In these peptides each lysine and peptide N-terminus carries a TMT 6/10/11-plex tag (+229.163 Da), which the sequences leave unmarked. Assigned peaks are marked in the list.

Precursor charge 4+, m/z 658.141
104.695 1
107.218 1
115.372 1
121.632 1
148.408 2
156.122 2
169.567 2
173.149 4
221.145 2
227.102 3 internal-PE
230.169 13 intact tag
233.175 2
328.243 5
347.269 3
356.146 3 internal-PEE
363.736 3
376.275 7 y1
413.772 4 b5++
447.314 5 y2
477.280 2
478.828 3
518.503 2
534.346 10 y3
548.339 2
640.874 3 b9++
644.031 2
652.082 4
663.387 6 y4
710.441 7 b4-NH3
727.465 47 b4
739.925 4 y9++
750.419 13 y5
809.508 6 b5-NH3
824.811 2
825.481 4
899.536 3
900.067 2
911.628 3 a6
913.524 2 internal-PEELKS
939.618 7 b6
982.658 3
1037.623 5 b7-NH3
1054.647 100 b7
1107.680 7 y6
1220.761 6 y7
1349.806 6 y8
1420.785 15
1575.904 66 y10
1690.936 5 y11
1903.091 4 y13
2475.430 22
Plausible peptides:
- LRIDVLDPEELKSESAK - very high
Intensity explained: 78%
Backbone bonds with an ion: 13 of 16
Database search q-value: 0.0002
Order taken from the database: L1-D4

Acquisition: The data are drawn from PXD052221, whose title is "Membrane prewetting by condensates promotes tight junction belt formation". Material from Canis lupus familiaris was analysed. APEX2 biotin-phenol labelling, SP3 digestion with trypsin, TMT10plex labelling, high-pH fractionation into 6 fractions, nanoLC on Orbitrap Fusion Lumos, data-dependent acquisition. Experimental condition: strain: MDCK-II. The protease here was trypsin. The spectra were recorded on Orbitrap Fusion Lumos.